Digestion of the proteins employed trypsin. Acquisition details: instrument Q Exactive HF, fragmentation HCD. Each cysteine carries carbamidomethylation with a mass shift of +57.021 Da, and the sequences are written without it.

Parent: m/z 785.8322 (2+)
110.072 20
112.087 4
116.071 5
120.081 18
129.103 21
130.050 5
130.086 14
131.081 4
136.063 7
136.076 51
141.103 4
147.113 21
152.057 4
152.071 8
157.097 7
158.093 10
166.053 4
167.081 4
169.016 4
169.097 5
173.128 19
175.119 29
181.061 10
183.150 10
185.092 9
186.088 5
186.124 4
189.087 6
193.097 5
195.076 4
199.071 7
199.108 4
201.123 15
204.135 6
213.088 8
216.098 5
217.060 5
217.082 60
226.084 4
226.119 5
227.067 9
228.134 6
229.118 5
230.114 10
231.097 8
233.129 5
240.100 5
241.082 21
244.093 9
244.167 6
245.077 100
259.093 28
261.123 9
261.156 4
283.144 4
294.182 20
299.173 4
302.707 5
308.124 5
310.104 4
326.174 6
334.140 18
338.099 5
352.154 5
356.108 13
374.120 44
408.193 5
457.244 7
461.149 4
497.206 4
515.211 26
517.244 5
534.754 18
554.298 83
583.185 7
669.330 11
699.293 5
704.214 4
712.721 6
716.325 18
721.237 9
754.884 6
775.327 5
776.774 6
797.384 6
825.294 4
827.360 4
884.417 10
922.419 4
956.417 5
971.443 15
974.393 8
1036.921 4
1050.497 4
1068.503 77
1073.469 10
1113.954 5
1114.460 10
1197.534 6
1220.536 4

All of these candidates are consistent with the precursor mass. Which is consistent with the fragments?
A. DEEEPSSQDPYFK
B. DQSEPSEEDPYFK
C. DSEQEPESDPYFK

Final answer: A, DEEEPSSQDPYFK.

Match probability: 99%
Interpreted peaks:
y1	147.113
y2	294.182
y3	457.244
y4	554.298
y5	669.330
y6	797.384
y7	884.417
y8	971.443
y9	1068.503
y9^2	534.754
y10	1197.534
b2	245.077
b3	374.120
y1-H2O	129.103
y1-NH3	130.086
y9-H2O	1050.497
b2-H2O	227.067
b3-H2O	356.108
a2	217.082
internal PS-CO	157.097
internal PS-H2O	167.081
internal PS	185.092
internal DP	213.088
internal SQ	216.098
internal EE-CO	231.097
internal PY-CO	233.129
internal EE-H2O	241.082
internal QD	244.093
internal EE	259.093
internal PY	261.123
internal PYF	408.193
internal PSSQD	515.211
immonium F	120.081
immonium Y	136.076